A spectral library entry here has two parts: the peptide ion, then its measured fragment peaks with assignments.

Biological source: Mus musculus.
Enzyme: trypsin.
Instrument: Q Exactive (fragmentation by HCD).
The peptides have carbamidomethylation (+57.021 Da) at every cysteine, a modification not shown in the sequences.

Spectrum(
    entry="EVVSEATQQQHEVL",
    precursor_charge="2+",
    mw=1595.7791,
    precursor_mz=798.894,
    mz=[110.071,129.102,136.075,169.096,175.118,183.112,187.107,199.071,201.123,204.975,204.988,211.107,217.081,226.117,229.118,267.108,288.118,298.139,302.881,310.175,328.184,366.176,379.195,397.208,497.271,526.249,625.328,752.332,823.365,851.398,922.438,982.488,1028.572,1039.440,1053.530,1138.509,1182.569,1252.585,1269.605,1368.670],
    intensity=[92,184,127,101,80,202,84,108,999,422,169,250,165,104,837,111,114,96,95,162,121,74,148,131,239,87,93,118,148,111,157,170,87,203,203,237,104,93,322,102],
    ion=["imm(H)","","","VS-H2O internal","","","VS internal","SE-H2O internal","a2+","","","b2-H2O+","SE internal","","b2+","HE internal","SEA internal","","","b3-H2O+","b3+","HEV internal","","b4-H2O+","y4+","b5-H2O+","y5+","","","","","y8+","","","y9+","","y10+","y11-NH3+","y11+","y12+"]
)
Match confidence: confident, 99%

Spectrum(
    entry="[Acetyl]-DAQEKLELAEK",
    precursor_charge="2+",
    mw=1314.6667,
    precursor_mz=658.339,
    mz=[101.071,102.055,104.107,129.102,130.086,136.075,147.112,175.118,183.076,183.149,201.086,206.383,206.395,206.403,206.412,206.420,211.071,229.081,240.133,246.108,258.144,276.154,302.873,307.970,347.191,357.140,381.799,386.787,404.798,422.808,450.803,460.275,526.360,579.822,649.333,649.833,702.400,830.495,959.537,1087.595],
    intensity=[237,176,143,546,277,322,494,145,207,160,419,999,165,230,188,151,347,174,171,157,235,167,188,165,205,186,146,178,343,673,462,177,316,159,266,285,268,218,258,146],
    ion=["imm(Q)","imm(E)","","y1-H2O+","y1-NH3+","","y1+","","","","a2+","","","","","","b2-H2O+","b2+","","","y2-H2O+","y2+","","","y3+","b3+","","","","","","y4+","","y10++","p-H2O++","p-H2O++ 13C","y6+","y7+","y8+","y9+"]
)
Match confidence: probable, 85%